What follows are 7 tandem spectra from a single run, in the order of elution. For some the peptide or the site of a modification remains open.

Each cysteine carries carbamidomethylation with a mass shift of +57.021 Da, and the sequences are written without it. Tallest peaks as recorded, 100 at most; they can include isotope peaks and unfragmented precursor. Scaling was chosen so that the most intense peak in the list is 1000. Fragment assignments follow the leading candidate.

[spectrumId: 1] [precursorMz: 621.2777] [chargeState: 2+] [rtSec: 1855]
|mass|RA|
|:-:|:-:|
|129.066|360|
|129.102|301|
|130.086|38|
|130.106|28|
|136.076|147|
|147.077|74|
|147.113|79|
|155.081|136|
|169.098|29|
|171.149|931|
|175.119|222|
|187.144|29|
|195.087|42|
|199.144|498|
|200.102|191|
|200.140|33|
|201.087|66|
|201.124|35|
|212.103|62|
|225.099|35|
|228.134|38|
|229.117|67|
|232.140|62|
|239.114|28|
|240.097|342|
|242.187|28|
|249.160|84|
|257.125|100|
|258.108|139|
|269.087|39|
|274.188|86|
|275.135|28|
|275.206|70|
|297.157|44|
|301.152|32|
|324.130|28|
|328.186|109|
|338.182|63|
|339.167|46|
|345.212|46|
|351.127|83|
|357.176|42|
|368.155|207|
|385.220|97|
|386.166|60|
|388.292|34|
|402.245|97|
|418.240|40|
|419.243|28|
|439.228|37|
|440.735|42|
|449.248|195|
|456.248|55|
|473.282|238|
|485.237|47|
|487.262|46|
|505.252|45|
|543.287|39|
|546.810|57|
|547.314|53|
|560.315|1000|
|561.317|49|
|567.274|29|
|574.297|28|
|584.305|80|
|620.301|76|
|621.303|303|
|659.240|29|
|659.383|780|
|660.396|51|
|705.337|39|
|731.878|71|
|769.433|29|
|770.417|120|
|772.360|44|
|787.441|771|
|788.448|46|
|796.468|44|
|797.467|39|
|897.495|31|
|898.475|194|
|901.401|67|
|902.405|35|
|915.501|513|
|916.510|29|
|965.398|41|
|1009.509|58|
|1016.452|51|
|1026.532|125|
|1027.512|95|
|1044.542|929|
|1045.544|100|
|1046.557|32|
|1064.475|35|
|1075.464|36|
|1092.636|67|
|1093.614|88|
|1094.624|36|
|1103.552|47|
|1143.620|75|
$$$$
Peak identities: no assignments
Possible identities: unassigned

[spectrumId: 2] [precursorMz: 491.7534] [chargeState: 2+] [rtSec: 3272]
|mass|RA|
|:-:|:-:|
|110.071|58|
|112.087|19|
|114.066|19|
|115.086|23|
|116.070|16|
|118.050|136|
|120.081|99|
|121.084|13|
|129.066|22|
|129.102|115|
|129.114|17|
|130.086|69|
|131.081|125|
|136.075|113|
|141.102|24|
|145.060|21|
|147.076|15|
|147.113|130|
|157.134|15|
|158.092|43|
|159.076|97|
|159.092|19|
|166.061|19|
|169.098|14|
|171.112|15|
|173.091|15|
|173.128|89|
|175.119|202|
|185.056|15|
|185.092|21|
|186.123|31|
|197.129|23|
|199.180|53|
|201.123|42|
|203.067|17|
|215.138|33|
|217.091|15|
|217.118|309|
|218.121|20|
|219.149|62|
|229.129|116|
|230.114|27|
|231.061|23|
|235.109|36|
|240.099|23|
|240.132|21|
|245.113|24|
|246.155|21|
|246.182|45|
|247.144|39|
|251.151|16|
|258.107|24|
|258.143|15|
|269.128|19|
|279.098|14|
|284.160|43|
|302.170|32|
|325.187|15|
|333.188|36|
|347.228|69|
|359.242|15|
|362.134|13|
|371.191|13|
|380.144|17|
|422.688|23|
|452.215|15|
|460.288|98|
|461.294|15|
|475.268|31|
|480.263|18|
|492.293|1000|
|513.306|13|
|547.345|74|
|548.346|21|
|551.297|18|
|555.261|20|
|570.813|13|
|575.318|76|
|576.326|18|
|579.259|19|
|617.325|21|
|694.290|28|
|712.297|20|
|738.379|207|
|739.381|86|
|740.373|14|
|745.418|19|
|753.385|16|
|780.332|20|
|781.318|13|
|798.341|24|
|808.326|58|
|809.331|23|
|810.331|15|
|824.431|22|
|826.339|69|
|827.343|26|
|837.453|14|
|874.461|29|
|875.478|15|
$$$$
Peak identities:
  147.113 y(1)
  131.081 a(2)
  129.102 y(1)-H2O
  120.081 immonium F
  159.076 b(2)
  130.086 y(1)-NH3
  333.188 y(2)
  230.114 b(3)
  824.431 y(7)
  159.092 immonium W
  480.263 y(3)
  551.297 y(4)
  121.084 immonium F M+1
Possible identities:
  SAATTAFWK, probability 80%

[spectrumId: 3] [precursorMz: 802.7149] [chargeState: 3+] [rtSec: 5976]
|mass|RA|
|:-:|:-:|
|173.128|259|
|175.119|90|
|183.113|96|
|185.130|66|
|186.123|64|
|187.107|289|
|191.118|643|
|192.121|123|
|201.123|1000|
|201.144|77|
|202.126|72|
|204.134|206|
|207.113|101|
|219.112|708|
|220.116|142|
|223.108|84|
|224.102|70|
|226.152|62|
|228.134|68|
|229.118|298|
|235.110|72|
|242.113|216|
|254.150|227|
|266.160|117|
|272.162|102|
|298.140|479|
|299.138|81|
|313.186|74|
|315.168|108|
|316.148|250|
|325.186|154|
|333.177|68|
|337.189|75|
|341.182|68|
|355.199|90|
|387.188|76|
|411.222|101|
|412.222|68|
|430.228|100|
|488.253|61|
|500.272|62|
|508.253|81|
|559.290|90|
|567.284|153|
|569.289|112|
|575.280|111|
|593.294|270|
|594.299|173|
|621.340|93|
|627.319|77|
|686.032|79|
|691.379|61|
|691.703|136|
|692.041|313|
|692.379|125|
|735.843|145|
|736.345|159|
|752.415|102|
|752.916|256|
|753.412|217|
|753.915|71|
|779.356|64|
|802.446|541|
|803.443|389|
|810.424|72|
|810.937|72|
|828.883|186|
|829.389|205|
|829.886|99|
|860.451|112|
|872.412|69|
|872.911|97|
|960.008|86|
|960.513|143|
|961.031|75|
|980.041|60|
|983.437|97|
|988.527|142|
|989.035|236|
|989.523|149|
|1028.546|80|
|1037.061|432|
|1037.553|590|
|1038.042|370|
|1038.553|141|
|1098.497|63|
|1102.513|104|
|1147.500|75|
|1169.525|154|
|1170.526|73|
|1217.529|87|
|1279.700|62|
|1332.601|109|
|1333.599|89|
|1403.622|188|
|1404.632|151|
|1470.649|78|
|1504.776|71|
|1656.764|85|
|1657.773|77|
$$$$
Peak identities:
  201.123 a(2)
  298.140 b(3)-H2O
  229.118 b(2)
  187.107 y(2)
  316.148 b(3)
  254.150 int(PGV)
  242.113 int(SPG)
  829.389 y(15)++ M+1
  1403.622 y(12)
  828.883 y(15)++
  1169.525 y(10)
  325.186 int(PGVA)
  567.284 y(5)
  1404.632 y(12) M+1
  1332.601 y(11)
  272.162 int(SLA)
  411.222 b(4)-H2O
  430.228 y(4)
  829.886 y(15)++ M+2
  872.911 y(16)++ M+1
  559.290 int(PGVAYA)
  1333.599 y(11) M+1
  1656.764 y(15)
  1657.773 y(15) M+1
  1170.526 y(10) M+1
  202.126 a(2) M+1
  224.102 int(SPG-H2O)
  872.412 y(16)++
  341.182 int(KDP)
  228.134 int(GVA)
  1098.497 y(9)
  500.272 b(5)
  488.253 int(PGVAY)
Possible identities:
  DLSLAYSPGVAYACEEIHKDPA, probability 99%

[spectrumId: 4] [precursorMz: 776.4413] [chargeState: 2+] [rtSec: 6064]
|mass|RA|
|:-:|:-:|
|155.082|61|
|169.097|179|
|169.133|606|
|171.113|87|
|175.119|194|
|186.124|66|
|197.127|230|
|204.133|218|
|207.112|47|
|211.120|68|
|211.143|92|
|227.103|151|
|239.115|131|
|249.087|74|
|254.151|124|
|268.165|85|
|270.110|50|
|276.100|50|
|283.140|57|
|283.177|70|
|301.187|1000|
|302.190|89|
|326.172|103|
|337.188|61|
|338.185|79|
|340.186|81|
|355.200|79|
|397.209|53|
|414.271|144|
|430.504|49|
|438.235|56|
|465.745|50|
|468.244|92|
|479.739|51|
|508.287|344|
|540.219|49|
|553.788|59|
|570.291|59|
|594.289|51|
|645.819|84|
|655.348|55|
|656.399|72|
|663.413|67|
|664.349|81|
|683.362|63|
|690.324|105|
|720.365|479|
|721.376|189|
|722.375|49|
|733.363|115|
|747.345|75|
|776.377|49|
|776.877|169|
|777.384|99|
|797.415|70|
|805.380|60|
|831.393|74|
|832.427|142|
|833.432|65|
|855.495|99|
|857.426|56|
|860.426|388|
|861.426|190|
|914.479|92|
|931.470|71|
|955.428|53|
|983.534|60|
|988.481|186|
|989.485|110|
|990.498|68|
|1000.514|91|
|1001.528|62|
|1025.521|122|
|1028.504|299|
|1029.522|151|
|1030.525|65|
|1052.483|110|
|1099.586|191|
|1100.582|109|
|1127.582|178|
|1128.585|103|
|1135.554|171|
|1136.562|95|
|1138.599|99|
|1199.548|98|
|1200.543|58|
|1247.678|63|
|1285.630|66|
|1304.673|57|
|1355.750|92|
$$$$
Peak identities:
  301.187 y(3)
  169.133 a(2)
  197.127 b(2)
  204.133 y(2)
  414.271 y(4)
  254.151 b(3)
  1025.521 b(10)
  1138.599 b(11)
  1355.750 y(13)
  302.190 y(3) M+1
  268.165 int(LPG)
  355.200 b(4)
  656.399 y(6)
  797.415 b(8)
  283.177 y(3)-H2O
  186.124 y(2)-H2O
  683.362 b(7)
  337.188 b(4)-H2O
  983.534 y(9)
  438.235 b(5)-H2O
Possible identities:
  PVGTTINNVEILPGK, probability 99%

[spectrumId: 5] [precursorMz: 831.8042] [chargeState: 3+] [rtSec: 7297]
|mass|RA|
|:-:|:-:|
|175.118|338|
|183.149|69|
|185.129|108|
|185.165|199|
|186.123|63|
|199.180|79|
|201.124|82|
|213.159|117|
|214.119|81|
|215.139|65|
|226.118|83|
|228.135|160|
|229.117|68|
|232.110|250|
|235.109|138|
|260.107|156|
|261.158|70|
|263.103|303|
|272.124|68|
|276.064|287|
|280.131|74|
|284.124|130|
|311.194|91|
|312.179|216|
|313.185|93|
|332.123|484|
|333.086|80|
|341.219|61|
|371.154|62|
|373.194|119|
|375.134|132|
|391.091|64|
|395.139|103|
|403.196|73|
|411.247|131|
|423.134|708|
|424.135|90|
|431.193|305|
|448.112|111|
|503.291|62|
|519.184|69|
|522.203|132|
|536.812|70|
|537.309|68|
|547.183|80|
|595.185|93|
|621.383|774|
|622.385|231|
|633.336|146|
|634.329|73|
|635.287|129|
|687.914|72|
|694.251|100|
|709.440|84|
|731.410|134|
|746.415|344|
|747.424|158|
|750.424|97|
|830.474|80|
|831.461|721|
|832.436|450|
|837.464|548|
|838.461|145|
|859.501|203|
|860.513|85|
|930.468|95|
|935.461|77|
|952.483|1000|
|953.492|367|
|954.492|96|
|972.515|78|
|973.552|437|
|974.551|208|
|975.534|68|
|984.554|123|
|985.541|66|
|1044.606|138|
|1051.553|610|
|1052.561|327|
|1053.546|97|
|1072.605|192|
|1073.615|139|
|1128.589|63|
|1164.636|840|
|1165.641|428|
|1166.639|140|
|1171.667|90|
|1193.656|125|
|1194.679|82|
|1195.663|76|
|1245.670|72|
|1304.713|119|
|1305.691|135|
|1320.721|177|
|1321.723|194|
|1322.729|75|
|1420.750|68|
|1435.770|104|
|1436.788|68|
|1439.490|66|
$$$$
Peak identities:
  1164.636 b(21)-H2O++
  1051.553 b(19)-H2O++
  973.552 b(8)
  746.415 b(6)
  974.551 b(8) M+1
  859.501 b(7)
  1321.723 y(12)
  1072.605 b(9)
  747.424 b(6) M+1
  633.336 b(5)
  1073.615 b(9) M+1
  1193.656 y(11)
  1304.713 y(12)-NH3
  313.185 int(NVV)
  1171.667 b(10)
  709.440 y(6)
  1322.729 y(12) M+1
  536.812 b(9)++
  537.309 b(9)++ M+1
  341.219 int(LIN)
Possible identities:
  RVVYDLINVVQGEANLHQALIK at M+1, probability 85%

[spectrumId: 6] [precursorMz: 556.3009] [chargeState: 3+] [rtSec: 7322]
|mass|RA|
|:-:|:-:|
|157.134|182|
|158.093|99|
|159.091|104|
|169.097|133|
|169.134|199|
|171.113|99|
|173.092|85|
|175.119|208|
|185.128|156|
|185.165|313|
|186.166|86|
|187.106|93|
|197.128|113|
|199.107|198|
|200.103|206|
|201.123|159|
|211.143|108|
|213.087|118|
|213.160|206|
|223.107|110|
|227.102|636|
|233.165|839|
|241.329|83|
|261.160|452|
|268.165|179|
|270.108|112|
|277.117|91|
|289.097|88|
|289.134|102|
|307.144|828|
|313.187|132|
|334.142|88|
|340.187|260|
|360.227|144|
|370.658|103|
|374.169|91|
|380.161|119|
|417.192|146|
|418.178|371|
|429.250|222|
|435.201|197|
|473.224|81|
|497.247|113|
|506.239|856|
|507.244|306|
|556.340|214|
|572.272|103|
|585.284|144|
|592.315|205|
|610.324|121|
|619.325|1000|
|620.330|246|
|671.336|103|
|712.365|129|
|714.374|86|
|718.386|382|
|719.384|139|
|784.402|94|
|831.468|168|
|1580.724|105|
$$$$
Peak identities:
  619.325 y(5)
  506.239 y(4)
  233.165 a(2)
  307.144 y(2)
  227.102 int(PE)
  261.160 b(2)
  718.386 y(6)
  418.178 y(3)-NH3
  185.165 int(IV-CO)
  507.244 y(4) M+1
  340.187 int(PEL)
  620.330 y(5) M+1
  429.250 b(4)-H2O
  213.160 int(IV)
  200.103 int(AQ)
  592.315 b(5)-H2O
  199.107 int(PE-CO)
  435.201 y(3)
  157.134 int(LA-CO)
  831.468 y(7)
  185.128 int(LA)
  417.192 y(3)-H2O
  360.227 b(3)
  719.384 y(6) M+1
  169.097 int(VS-H2O)
  313.187 int(LAQ)
  610.324 b(5)
  289.134 y(2)-H2O
  187.106 int(VS)
  289.097 int(QC)
  186.166 int(IV-CO) M+1
Possible identities:
  FIVSYPELVLAQCK, probability 99%

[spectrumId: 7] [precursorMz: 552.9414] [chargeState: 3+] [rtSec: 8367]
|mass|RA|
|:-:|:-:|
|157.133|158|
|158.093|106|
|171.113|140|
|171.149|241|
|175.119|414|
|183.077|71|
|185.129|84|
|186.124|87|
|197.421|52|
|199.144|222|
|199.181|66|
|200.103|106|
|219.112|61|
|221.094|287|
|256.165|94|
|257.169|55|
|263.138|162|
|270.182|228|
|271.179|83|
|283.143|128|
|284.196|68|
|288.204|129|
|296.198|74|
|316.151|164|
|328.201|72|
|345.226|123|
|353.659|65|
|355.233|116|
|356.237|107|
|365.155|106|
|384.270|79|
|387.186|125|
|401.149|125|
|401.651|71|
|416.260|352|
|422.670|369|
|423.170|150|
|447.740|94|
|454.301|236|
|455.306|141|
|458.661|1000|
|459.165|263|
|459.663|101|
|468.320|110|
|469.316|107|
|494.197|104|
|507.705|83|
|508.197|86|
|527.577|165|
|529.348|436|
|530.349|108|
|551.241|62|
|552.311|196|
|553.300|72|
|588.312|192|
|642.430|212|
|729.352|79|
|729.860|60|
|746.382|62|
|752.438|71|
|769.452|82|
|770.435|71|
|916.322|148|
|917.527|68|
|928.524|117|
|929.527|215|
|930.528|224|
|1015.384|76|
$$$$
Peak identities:
  529.348 y(5)
  175.119 y(1)
  416.260 y(4)
  642.430 y(6)
  916.322 b(8)
  288.204 y(2)
  345.226 y(3)
  355.233 int(LLAG)
  530.349 y(5) M+1
  158.093 y(1)-NH3
  200.103 b(2)
  447.740 y(8)++
  271.179 y(2)-NH3
  729.352 y(13)++
  1015.384 b(9)
  328.201 y(3)-NH3
  183.077 b(2)-NH3
  729.860 y(13)++ M+1
Possible identities:
  AQAFVMDDVLLAGLR with a calcium ion in place of two protons (+37.947 Da); the site is not settled, probability 90%

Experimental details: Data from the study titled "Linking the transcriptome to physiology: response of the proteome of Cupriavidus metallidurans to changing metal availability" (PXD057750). Taxon: Cupriavidus metallidurans CH34. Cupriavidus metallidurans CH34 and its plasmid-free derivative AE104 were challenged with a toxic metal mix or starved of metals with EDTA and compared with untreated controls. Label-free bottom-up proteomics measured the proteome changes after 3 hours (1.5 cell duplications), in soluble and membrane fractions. Sample details: medium: Tris-buffered mineral salt medium with sodium gluconate. Digestion was done with trypsin. Acquired on Orbitrap Exploris 480 with HCD.